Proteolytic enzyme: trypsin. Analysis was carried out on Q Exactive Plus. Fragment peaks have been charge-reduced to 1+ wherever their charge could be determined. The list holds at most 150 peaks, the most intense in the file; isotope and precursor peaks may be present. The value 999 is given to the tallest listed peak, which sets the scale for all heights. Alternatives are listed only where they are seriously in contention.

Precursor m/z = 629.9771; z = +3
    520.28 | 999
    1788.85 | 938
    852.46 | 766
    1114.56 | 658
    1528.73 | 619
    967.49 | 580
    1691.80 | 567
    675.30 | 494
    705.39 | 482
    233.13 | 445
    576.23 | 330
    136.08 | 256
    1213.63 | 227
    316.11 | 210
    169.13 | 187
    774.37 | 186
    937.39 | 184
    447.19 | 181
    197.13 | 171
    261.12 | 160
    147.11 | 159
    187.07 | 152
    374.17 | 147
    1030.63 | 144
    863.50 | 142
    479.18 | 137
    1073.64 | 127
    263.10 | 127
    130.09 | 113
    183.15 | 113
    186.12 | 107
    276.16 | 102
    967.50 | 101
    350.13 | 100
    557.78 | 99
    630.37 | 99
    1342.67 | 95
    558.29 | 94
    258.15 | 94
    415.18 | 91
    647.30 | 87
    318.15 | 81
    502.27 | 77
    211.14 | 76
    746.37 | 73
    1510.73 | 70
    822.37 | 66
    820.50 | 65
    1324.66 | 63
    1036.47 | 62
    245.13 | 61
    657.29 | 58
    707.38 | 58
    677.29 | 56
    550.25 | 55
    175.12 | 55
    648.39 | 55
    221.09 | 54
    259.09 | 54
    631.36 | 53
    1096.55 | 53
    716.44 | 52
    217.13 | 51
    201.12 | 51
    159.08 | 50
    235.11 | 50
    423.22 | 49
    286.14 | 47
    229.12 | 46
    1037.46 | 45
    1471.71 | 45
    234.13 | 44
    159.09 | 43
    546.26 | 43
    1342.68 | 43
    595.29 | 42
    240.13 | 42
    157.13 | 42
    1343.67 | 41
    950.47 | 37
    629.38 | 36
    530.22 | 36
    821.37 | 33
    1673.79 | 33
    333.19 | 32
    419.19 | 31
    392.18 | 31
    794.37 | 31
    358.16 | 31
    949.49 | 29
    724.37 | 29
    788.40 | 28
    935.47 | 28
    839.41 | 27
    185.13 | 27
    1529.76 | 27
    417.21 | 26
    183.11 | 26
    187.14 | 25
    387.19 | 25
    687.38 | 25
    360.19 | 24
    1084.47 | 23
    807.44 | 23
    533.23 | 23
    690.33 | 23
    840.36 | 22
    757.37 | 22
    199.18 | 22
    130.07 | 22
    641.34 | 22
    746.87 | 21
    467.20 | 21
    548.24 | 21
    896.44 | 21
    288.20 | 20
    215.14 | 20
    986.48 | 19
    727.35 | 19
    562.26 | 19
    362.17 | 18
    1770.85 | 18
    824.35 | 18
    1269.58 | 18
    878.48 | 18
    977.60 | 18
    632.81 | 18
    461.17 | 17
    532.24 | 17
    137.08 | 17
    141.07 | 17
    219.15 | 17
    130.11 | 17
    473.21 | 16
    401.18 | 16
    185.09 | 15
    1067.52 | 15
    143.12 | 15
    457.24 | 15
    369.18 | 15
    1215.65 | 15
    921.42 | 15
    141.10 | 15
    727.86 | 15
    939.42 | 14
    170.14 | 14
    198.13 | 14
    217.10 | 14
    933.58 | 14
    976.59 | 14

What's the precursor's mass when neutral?
With 1.00728 as the proton mass, (m/z − 1.00728) × 3 = 1886.909 Da.

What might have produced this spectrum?
- VPYGEEVFDFGKPFEK, 99%

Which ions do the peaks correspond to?
520.28 = y4; 1788.85 = y15; 852.46 = y7; 1114.56 = y9; 1528.73 = y13; 967.49 = y8; 1691.80 = y14; 675.30 = b6; 705.39 = y6; 233.13 = internal PY-CO; 576.23 = internal PYGEE; 136.08 = immonium Y; 1213.63 = y10; 316.11 = internal GEE; 169.13 = a2; 774.37 = b7; 447.19 = internal PYGE; 197.13 = b2; 261.12 = internal PY; 147.11 = y1; 187.07 = internal GE; 374.17 = internal PFE; 479.18 = internal YGEE; 263.10 = internal FD; 130.09 = y1-NH3; 186.12 = internal GK; 276.16 = y2; 350.13 = internal YGE; 557.78 = y9 2+; 1342.67 = y11; 558.29 = y9 2+ isotope; 258.15 = y2-H2O; 415.18 = internal GEEV; 647.30 = a6; 318.15 = internal PYG; 502.27 = y4-H2O; 746.37 = a7; 1510.73 = y13-H2O; 1324.66 = y11-H2O; 1036.47 = b9; 245.13 = internal PF; 657.29 = b6-H2O; 221.09 = internal YG; 259.09 = internal EE; 1096.55 = y9-H2O; 217.13 = internal PF-CO; 201.12 = internal EV-CO; 159.08 = internal GE-CO; 235.11 = internal FD-CO; 423.22 = y3; 229.12 = internal EV; 1037.46 = b9 isotope; 1471.71 = y12; 234.13 = internal PY-CO isotope; 546.26 = b5; 1343.67 = y11 isotope; 950.47 = y8-NH3; 1673.79 = y14-H2O; 333.19 = internal FGK; 358.16 = internal EEV; 949.49 = y8-H2O; 1529.76 = y13 isotope; 417.21 = b4; 687.38 = y6-H2O; 360.19 = b3; 467.20 = internal FDFG; 362.17 = internal VFD; 1770.85 = y15-H2O; 137.08 = immonium Y isotope; 170.14 = a2 isotope; 198.13 = b2 isotope

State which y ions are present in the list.
y1, y2, y3, y4, y6, y7, y8, y9, y10, y11, y12, y13, y14 and y15.

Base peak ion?
The peak at m/z 520.28 comes from y4, that is, the last 4 residues (PFEK), charge 1+.

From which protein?
Lysine--tRNA ligase (lysS, A0A6S5JWU2), residues 311 to 326.